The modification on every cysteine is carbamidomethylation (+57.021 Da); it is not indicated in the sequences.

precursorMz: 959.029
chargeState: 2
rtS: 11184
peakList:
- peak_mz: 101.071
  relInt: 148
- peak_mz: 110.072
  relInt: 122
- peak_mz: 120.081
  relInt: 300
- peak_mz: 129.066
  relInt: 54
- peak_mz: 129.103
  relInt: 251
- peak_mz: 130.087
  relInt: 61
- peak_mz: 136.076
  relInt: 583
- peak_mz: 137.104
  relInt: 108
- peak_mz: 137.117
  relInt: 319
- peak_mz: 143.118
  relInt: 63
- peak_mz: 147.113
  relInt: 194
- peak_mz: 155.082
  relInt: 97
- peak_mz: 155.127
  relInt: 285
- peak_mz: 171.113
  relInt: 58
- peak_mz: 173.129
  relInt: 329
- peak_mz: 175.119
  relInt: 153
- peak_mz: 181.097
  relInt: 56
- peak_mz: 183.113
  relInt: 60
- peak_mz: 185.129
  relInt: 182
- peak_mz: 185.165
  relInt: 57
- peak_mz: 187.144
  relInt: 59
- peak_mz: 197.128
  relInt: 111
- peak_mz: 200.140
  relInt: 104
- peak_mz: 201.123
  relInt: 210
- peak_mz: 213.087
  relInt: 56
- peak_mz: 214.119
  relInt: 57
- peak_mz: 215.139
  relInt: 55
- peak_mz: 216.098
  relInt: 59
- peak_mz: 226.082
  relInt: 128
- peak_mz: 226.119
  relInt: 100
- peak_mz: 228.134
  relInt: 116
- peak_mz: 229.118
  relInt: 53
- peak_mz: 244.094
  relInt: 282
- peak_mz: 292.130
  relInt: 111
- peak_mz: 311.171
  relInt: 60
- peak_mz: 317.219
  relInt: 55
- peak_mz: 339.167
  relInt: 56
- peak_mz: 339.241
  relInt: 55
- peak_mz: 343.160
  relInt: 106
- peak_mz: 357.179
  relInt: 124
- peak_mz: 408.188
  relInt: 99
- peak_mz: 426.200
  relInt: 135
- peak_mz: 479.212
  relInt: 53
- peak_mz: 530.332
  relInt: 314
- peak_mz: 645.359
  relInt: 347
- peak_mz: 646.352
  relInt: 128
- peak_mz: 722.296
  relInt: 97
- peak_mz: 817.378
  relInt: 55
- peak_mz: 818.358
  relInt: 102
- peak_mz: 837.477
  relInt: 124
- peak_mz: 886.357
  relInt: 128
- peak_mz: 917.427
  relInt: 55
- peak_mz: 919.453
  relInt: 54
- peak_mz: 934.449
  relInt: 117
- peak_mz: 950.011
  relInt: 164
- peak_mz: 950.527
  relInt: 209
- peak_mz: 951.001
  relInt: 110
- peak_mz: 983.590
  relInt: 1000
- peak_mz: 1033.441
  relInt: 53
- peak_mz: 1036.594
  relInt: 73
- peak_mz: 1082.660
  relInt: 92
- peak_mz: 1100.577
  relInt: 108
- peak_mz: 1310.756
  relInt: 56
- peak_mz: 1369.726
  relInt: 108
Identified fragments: 147.11 -> y1 +K; 317.22 -> y3 +GI; 530.33 -> y6 +GGV; 645.36 -> y7 +N[+0.9840]; 983.59 -> y10 +PLK; 1082.66 -> y11 +V; 1310.76 -> y13 +DL; 837.48 -> y16²⁺ +LSY; 244.09 -> b2 +EN; 357.18 -> b3 +L; 722.30 -> b6 +SYD; 934.45 -> b8 +LV; 129.10 -> y1-H2O; 130.09 -> y1-NH3; 226.08 -> b2-H2O; 339.17 -> b3-H2O; 426.20 -> b4-H2O; 817.38 -> b7-H2O; 818.36 -> b7-NH3; 917.43 -> b8-NH3; 216.10 -> a2; 950.01 -> p-H2O²⁺; 143.12 -> GI-CO internal; 171.11 -> GI internal; 173.13 -> LS-CO internal; 183.11 -> LS-H2O internal; 197.13 -> VP internal; 200.14 -> NL-CO internal; 201.12 -> LS internal; 214.12 -> GGV internal; 228.13 -> NL internal; 229.12 -> DL internal; 339.24 -> PLK internal; 479.21 -> LSYD internal; 136.08 -> immonium Y
Potential peptides: {"ENLSYDLVPLKN[+0.9840]GGVGIK": "90%"}
PTMs: deamidation on N12
Molecular formula: C86H141N21O28
Calculated mass: 1916.0255 Da
Intensity explained: 62%
Protein match: Heat shock protein 105 kDa (HSPH1, Q92598)
Species: Homo sapiens
Observed mass: 1916.043 Da
Order taken from the database: E1-N2, S4-Y5, P9-K11, G13-V15, G16-I17

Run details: The sample derives from Homo sapiens. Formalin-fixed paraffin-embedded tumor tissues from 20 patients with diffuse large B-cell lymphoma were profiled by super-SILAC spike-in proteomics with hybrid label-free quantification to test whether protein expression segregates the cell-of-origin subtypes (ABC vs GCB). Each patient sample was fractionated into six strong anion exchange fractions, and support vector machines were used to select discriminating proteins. Experimental condition: material: formalin-fixed paraffin-embedded tumor tissue; clinical group: diffuse large B-cell lymphoma; mixed: patient tumor and super-SILAC cell line standard; extract: tryptic peptides, strong anion exchange fractionation. Enzyme used for proteolysis: trypsin. How were the ions fragmented? By HCD.